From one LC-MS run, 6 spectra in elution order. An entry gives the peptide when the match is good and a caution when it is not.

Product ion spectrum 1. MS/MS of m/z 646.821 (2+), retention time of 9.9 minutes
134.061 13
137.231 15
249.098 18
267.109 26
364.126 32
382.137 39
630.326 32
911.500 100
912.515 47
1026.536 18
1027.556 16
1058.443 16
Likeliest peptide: EHDPALGNGGLGR
Match probability: 0.90
Not ruled out: none
Matched intensity: 71%
Ion assignments:
  249.098 b2-H2O
  267.109 b2
  364.126 b3-H2O
  382.137 b3
  630.326 y7
  911.500 y10
  1026.536 y11

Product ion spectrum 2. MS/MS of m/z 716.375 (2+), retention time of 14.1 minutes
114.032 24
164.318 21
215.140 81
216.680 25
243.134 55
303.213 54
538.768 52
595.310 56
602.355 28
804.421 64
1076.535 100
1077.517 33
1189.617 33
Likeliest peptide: EIISNASDAIDKR
Match probability: 0.90
Not ruled out: none
Matched intensity: 84%
Species: Eubacterium maltosivorans
Ion assignments:
  215.140 a2
  243.134 b2
  303.213 y2
  538.768 y10++
  595.310 y11++
  602.355 y5
  804.421 y7
  1076.535 y10
  1189.617 y11

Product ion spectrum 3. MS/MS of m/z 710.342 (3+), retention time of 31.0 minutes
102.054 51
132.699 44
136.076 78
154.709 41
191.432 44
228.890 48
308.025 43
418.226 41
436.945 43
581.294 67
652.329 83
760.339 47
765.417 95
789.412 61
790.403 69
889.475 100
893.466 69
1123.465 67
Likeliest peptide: KNMDVDGYEAIQLAYGDVK
Match probability: 0.90
Not ruled out: none
Matched intensity: 55%
Species: Eubacterium maltosivorans
Ion assignments:
  102.054 immonium E
  136.076 immonium Y
  418.226 y4
  581.294 y5
  652.329 y6
  760.339 b7
  765.417 y7
  893.466 y8
  1123.465 b10

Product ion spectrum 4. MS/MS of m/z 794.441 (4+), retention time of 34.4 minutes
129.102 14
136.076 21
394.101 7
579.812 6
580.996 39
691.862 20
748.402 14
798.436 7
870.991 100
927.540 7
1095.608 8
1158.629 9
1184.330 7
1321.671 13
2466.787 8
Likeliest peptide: VKLVNGM[+15.9949]EVTAYIPGIGHNLQEHSIVLVK
Match probability: 0.60
Not ruled out: none
Ion assignments:
  129.102 y1-H2O
  136.076 immonium Y
  579.812 b11++
  580.996 y16+++
  870.991 y16++
  927.540 y17++
  1158.629 b11
  1321.671 b12

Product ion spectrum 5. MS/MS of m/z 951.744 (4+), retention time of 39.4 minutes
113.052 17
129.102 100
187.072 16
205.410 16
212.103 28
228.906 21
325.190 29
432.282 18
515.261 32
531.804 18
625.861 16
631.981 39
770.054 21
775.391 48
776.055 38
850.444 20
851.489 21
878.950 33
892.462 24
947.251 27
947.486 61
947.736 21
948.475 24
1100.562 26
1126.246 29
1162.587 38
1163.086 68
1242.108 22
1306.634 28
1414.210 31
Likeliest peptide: DALKPNLVQTLEGTPSFVHGGPFANIAHGCNSVIATK
Match probability: 0.90
Not ruled out: none
Matched intensity: 73%
Species: Eubacterium maltosivorans
Ion assignments:
  129.102 y1-H2O
  187.072 b2
  212.103 internal-PN
  325.190 internal-PNL
  432.282 y4
  515.261 y10++
  531.804 b10-H2O++
  631.981 y19+++
  775.391 y23+++
  850.444 y17++
  851.489 b8
  878.950 y18++
  892.462 y9
  947.251 parent-H2O++++
  947.486 y19++
  1100.562 y11
  1126.246 y33+++
  1162.587 y23++
  1163.086 y23++ isotope

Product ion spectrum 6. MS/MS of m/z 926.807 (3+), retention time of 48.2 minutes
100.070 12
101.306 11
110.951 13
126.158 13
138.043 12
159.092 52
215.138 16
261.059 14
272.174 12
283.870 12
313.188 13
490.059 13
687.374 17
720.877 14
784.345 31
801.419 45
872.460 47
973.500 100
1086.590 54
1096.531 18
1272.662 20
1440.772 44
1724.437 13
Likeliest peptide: ITYGDYAIQALEPAWITANQIEAAR
Match probability: 0.90
Not ruled out: none
Matched intensity: 79%
Species: Eubacterium maltosivorans
Ion assignments:
  159.092 immonium W
  215.138 b2
  313.188 internal-AIQ
  687.374 y6
  720.877 y13++
  784.345 b7
  801.419 y7
  872.460 y8
  973.500 y9
  1086.590 y10
  1096.531 b10
  1272.662 y11
  1440.772 y13

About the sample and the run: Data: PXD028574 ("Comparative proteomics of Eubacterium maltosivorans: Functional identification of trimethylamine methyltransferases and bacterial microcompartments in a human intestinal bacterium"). Sample organism: Eubacterium maltosivorans. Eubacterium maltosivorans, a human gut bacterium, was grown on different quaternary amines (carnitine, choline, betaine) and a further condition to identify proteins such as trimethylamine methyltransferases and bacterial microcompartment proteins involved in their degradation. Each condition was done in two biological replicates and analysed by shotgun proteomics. Experimental condition: material: cells; medium: basal medium with 2.5 g/L peptone and 2.5 g/L yeast extract; treatment: carnitine; dose: 20 mM; time: late exponential phase. The proteins had been digested by trypsin. Data were collected with HCD fragmentation on Orbitrap Exploris 480.